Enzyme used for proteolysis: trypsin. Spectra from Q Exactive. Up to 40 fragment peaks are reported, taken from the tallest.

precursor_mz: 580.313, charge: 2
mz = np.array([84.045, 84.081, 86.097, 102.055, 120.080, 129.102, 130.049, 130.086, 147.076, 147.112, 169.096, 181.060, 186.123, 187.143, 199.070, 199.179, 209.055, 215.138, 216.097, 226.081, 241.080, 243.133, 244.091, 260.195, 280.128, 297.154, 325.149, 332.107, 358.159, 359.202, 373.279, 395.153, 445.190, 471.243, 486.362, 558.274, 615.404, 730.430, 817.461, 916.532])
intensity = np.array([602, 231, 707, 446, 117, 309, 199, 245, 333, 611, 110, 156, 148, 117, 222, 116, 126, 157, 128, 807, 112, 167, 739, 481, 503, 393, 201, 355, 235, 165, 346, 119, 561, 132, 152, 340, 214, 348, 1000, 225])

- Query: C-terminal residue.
  Lysine, i.e. K.

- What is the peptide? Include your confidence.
  ENVSDEIIIK
Match confidence: 99%
Also possible: n/a

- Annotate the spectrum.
  - 817.461: y7
- 226.081: b2-H2O
- 244.091: b2
- 86.097: imm L/I
- 147.112: y1
- 84.045: imm E-H2O
- 445.190: int. SDEI
- 260.195: y2
- 102.055: a1
- 332.107: int. SDE
- 730.430: y6
- 373.279: y3
- 129.102: y1-H2O
- 130.086: y1-NH3
- 358.159: int. DEI
- 84.081: imm K-NH3
- 916.532: y8
- 615.404: y5
- 325.149: b3-H2O
- 243.133: int. EI
- 215.138: int. EI-CO
- 486.362: y4
- 471.243: int. DEII
- 216.097: a2

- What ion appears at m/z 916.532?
  Peak m/z 916.532 -> y8: the last 8 residues (VSDEIIIK), charge 1+.

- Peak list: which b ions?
  b2.